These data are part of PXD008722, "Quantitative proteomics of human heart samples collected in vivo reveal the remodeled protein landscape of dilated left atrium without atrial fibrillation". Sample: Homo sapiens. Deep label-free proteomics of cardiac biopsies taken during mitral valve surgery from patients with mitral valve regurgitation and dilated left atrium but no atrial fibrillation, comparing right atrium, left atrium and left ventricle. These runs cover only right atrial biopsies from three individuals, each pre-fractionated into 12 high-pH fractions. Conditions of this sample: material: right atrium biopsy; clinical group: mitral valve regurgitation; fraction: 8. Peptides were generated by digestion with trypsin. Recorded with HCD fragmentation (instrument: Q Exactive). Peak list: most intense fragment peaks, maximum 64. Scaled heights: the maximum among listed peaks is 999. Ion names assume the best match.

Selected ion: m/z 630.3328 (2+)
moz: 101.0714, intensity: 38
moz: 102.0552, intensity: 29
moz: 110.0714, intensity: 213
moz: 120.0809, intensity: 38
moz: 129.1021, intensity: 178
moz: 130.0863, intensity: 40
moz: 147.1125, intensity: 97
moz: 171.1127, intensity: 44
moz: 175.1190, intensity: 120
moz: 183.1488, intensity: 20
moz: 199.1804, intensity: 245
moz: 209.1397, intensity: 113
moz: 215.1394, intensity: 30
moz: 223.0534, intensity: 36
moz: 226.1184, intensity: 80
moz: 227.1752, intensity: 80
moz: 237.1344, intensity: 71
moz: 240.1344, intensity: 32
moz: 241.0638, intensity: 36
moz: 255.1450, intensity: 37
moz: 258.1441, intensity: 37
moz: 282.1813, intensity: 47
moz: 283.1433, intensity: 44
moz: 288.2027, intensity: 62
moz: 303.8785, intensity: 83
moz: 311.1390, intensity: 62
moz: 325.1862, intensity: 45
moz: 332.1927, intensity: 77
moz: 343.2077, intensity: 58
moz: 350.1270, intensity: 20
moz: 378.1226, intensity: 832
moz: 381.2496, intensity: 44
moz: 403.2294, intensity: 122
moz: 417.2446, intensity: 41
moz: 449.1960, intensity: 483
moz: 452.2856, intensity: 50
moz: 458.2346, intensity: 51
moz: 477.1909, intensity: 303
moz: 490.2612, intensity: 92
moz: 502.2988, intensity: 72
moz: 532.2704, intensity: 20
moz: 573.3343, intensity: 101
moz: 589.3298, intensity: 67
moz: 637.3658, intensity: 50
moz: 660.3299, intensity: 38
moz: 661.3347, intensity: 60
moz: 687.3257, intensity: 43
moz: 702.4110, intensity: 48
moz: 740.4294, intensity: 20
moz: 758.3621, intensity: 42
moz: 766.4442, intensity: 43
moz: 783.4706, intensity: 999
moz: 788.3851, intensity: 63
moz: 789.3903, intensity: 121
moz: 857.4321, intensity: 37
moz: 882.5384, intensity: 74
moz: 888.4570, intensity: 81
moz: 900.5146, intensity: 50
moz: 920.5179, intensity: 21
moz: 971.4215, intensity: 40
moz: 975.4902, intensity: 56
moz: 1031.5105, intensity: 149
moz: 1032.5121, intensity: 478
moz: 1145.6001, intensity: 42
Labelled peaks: 147.1125: y1 +K, 332.1927: y3 +GQ, 403.2294: y4 +A, 502.2988: y5 +V, 573.3343: y6 +A, 783.4706: y8 +PI, 882.5384: y9 +V, 241.0638: b2 +C(+39.99)P, 378.1226: b3 +H, 477.1909: b4 +V, 687.3257: b6 +PI, 758.3621: b7 +A, 857.4321: b8 +V, 129.1021: y1-H2O, 130.0863: y1-NH3, 258.1441: y2-NH3, 766.4442: y8-NH3, 223.0534: b2-H2O, 350.1270: a3, 449.1960: a4, 171.1127: internal-AV, 209.1397: internal-HV-CO, 237.1344: internal-HV, 282.1813: internal-PIA, 381.2496: internal-VPIA, 452.2856: internal-PIAVA, 101.0714: Imm-Q, 110.0714: Imm-H
Rank 1: C(+39.99)PHVPIAVAGQK
Confidence in the match: favoured, 75%
Measured neutral mass: 1258.651 Da